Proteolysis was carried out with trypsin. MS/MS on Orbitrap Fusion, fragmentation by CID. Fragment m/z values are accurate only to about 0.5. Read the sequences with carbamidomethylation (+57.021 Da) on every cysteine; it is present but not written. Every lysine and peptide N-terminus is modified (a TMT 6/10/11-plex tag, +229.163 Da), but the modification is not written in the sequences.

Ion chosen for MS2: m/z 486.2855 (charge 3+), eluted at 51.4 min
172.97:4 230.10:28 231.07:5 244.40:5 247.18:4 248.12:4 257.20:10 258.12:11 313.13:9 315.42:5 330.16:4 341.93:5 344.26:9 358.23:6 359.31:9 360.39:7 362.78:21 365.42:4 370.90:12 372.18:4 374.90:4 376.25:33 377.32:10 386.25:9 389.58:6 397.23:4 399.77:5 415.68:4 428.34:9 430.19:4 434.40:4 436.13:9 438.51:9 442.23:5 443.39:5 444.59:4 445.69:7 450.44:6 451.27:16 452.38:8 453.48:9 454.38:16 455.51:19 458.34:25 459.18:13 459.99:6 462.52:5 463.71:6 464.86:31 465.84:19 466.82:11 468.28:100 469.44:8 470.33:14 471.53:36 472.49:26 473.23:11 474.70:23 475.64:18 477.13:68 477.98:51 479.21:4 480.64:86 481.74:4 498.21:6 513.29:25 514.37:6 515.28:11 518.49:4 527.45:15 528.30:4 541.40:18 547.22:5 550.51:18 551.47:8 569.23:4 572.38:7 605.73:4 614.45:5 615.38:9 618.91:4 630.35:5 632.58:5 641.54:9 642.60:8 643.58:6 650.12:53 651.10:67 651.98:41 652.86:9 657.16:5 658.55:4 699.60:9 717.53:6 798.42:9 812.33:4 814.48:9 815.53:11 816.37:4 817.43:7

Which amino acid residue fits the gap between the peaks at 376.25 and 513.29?
The distance between the peaks is 137.04, which fits the residue mass of histidine (H), 137.06.

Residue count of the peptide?
It contains 8 residues.

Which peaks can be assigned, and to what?
376.25 (y1 +K) | 513.29 (y2 +H) | 717.53 (y4 +GF) | 471.53 (y6++ +PQ) | 386.25 (b1 +R) | 515.28 (b2 +E) | 258.12 (b2++) | 370.90 (b4++ +PQ) | 541.40 (b7++ +GFH) | 359.31 (y4++ or y1-NH3) | 480.64 (parent-H2O+++) | 377.32 (y1 13C) | 514.37 (y2 13C)

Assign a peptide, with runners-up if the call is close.
- REPQGFHK	0.90

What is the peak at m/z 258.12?
The m/z 258.12 peak is b2++, meaning the first 2 residues (RE), charge 2+.

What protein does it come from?
Cation-independent mannose-6-phosphate receptor (IGF2R, P11717), residues 1286 to 1293.

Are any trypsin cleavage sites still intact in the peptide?
Uncut after R1; total 1.

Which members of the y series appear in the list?
y1, y2, y4 and y6.